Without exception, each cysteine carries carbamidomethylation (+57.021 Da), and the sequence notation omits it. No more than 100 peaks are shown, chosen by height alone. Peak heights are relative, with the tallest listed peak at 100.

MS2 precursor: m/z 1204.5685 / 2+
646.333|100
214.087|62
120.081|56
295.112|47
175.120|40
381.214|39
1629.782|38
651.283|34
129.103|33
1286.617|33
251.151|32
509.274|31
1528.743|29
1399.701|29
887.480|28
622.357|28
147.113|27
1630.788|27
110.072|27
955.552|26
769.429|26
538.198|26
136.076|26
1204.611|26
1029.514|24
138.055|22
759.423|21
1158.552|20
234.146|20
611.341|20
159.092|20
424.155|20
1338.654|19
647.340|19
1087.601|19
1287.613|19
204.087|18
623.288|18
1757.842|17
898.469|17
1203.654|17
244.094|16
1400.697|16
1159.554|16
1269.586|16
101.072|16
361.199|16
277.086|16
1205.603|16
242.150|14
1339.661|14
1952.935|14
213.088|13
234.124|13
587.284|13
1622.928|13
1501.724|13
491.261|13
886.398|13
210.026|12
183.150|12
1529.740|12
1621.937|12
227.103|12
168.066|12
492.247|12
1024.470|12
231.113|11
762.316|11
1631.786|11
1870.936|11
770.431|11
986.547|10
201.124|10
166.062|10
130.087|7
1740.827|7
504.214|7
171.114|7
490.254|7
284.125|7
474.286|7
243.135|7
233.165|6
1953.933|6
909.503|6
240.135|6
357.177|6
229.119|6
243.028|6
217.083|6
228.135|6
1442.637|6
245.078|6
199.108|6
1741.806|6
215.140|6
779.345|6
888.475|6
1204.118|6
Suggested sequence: FM(+15.99)ENLQTEIQEMEFLQFSK
Probability correct: 90%
Elemental formula: C107H162N24O35S2
Monoisotopic mass: 2407.1076 Da
Cleavages seen: 17 of 18
From protein: Calcium uptake protein 2, mitochondrial (MICU2, Q8IYU8)
Position in protein: 255-273
Species: Homo sapiens
Order not shown by the fragments: F1-M2
Marked peaks: 147.113 y1+ +K, 234.146 y2+ +S, 381.214 y3+ +F, 509.274 y4+ +Q, 622.357 y5+ +L, 769.429 y6+ +F, 898.469 y7+ +E, 1029.514 y8+ +M, 1158.552 y9+ +E, 1286.617 y10+ +Q, 1399.701 y11+ +I, 1528.743 y12+ +E, 1629.782 y13+ +T, 1757.842 y14+ +Q, 1870.936 y15+ +L, 295.112 b2+ +FM(+15.99), 424.155 b3+ +E, 538.198 b4+ +N, 651.283 b5+ +L, 779.345 b6+ +Q, 129.103 y1-H2O+, 130.087 y1-NH3+, 491.261 y4-H2O+, 492.247 y4-NH3+, 1269.586 y10-NH3+, 1740.827 y14-NH3+, 231.113 b2-CH4SO+, 587.284 b5-CH4SO+, 762.316 b6-NH3+, 623.288 a5+, 357.177 internal ENL, 504.214 internal M(+15.99)ENL, 101.072 imm Q, 120.081 imm F, 770.431 y6+ isotope, 1159.554 y9+ isotope, 1287.613 y10+ isotope, 1400.697 y11+ isotope, 1529.740 y12+ isotope, 1630.788 y13+ isotope, 1631.786 y13+ 2nd isotope

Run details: Species: Homo sapiens. Sample details: material: bladder tissue; method: LC-MS/MS, Q Exactive HF. Digestion: trypsin. These are HCD spectra.